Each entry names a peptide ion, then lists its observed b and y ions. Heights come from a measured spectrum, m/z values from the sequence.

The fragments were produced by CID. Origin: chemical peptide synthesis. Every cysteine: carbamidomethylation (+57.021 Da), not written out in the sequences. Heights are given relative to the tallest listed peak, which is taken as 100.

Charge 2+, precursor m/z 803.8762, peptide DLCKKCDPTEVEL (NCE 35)
229.118[2] b_2
261.145[1] y_2
360.213[3] y_3
389.149[11] b_3
403.188[1] b_6++
489.255[4] y_4
509.228[3] b_8++
517.244[7] b_4
545.758[4] y_9++
559.752[29] b_9++
590.303[4] y_5
609.805[6] y_10++
624.273[35] b_10++
645.339[14] b_5
673.808[66] b_11++
687.356[71] y_6
689.821[41] y_11++
738.329[78] b_12++
746.363[58] y_12++
920.396[100] b_7
962.414[2] y_8
1017.449[2] b_8
1090.509[13] y_9
1118.497[11] b_9
1218.604[6] y_10
1247.539[17] b_10
1346.608[3] b_11

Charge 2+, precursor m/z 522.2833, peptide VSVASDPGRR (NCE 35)
175.119[6] y_1
187.108[1] b_2
286.176[2] b_3
357.213[5] b_4
429.233[2] y_8++
472.749[2] y_9++
485.294[100] y_4
559.272[24] b_6
869.448[3] b_9

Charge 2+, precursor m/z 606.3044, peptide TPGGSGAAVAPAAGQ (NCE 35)
204.098[4] y_2
275.135[5] y_3
443.225[100] y_5
514.262[94] y_6
528.241[4] b_7
613.330[1] y_7
684.367[4] y_8
698.347[95] b_9
769.384[88] b_10
937.474[13] b_12
1008.511[20] b_13
1065.532[13] b_14

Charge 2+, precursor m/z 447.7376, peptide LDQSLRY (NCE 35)
182.081[32] y_1
229.118[50] b_2
333.682[51] y_5++
338.182[31] y_2
357.177[67] b_3
391.196[3] y_6++
451.266[12] y_3
538.298[72] y_4
557.293[6] b_5
666.357[100] y_5
713.394[47] b_6
781.384[24] y_6

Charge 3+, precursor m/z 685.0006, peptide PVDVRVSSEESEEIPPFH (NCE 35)
249.129[2] y_4++
303.145[1] y_2
312.155[4] b_3
377.216[2] b_7++
400.198[5] y_3
411.224[1] b_4
478.230[2] y_8++
485.254[3] b_9++
497.251[100] y_4
542.751[2] y_9++
549.775[3] b_10++
567.325[4] b_5
593.291[6] b_11++
607.272[1] y_10++
610.335[18] y_5
650.788[6] y_11++
657.812[20] b_12++
666.393[20] b_6
722.334[94] b_13++
739.377[9] y_6
753.425[2] b_7
778.876[91] b_14++
821.889[2] y_14++
827.402[4] b_15++
840.457[2] b_8
868.420[4] y_7
871.423[6] y_15++
875.928[2] b_16++
928.937[22] y_16++
949.463[6] b_17++
955.452[4] y_8
969.500[18] b_9
978.471[3] y_17++
1098.543[4] b_10
1185.575[2] b_11
1443.660[2] b_13

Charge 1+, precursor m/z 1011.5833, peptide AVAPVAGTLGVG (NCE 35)
509.308[2] b_6
566.330[3] b_7
574.320[4] y_7
667.377[6] b_8
770.441[27] y_9
780.461[24] b_9
837.483[21] b_10
841.478[12] y_10
936.551[100] b_11

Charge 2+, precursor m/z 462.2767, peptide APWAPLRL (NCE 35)
169.097[9] b_2
249.674[5] y_4++
288.203[2] y_2
355.176[28] b_3
378.232[45] y_6++
396.729[10] b_7++
401.287[3] y_3
426.214[35] b_4
426.758[84] y_7++
498.340[100] y_4
569.377[39] y_5
755.456[33] y_6
792.452[1] b_7
852.509[1] y_7

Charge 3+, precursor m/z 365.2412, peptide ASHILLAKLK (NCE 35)
130.602[5] y_2++
147.113[7] y_1
159.076[14] b_2
230.168[11] y_4++
260.197[12] y_2
261.655[7] b_5++
286.710[18] y_5++
296.135[18] b_3
318.197[9] b_6++
343.252[11] y_6++
353.716[23] b_7++
388.292[16] y_3
399.794[18] y_7++
409.219[18] b_4
417.763[4] b_8++
459.329[82] y_4
468.324[100] y_8++
474.305[5] b_9++
511.840[2] y_9++
522.303[39] b_5
572.413[26] y_5
635.388[9] b_6
685.497[9] y_6
706.425[4] b_7
798.581[2] y_7

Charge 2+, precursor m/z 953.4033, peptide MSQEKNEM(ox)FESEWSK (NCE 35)
420.224[40] y_3
476.181[25] b_4
549.267[10] y_4
604.276[10] b_5
636.299[65] y_5
715.816[10] y_11++
718.319[25] b_6
765.341[30] y_6
780.338[20] y_12++
844.367[20] y_13++
847.361[45] b_7
880.351[10] b_14++
887.883[20] y_14++
912.410[100] y_7
994.397[20] b_8
1059.445[25] y_8
1141.465[15] b_9
1188.488[30] y_9
1270.508[30] b_10
1302.531[80] y_10
1357.540[10] b_11
1430.626[20] y_11
1486.583[25] b_12
1559.668[10] y_12
1672.662[15] b_13

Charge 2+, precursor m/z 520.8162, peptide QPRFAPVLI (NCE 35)
245.186[8] y_2
398.727[3] b_7++
441.307[7] y_4
455.269[41] b_8++
512.344[100] y_5
600.325[3] b_5
796.446[8] b_7
909.531[4] b_8

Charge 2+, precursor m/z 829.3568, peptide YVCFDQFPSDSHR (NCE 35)
263.139[2] b_2
312.178[3] y_2
399.210[12] y_3
423.170[18] b_3
514.237[15] y_4
544.741[2] y_9++
570.238[9] b_4
601.269[15] y_5
618.276[3] y_10++
685.265[11] b_5
698.322[100] y_6
742.301[4] b_12++
747.825[9] y_12++
813.324[19] b_6
845.390[18] y_7
960.392[15] b_7
973.449[21] y_8
1088.476[11] y_9
1144.477[2] b_9
1235.544[8] y_10
1259.504[3] b_10
1395.575[4] y_11
1483.595[4] b_12

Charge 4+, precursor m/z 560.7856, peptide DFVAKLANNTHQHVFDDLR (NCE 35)
175.119[2] y_1
263.103[8] b_2
288.203[6] y_2
362.171[2] b_3
382.701[3] y_6++
403.230[2] y_3
461.225[1] y_11+++
487.259[2] b_9++
492.916[3] b_13+++
499.239[2] y_12+++
515.259[2] y_8++
518.257[5] y_4
522.918[2] y_13+++
525.939[7] b_14+++
574.962[1] b_15+++
583.789[3] y_9++
603.311[8] y_15+++
606.312[1] b_11++
613.304[2] b_16+++
626.990[41] y_16+++
634.313[2] y_10++
651.646[10] b_17+++
660.013[100] y_17+++
665.325[13] y_5
674.387[1] b_6
691.334[2] y_11++
709.036[2] y_18+++
738.871[15] b_13++
748.355[3] y_12++
764.394[2] y_6
783.874[4] y_13++
788.405[3] b_14++
840.416[6] y_14++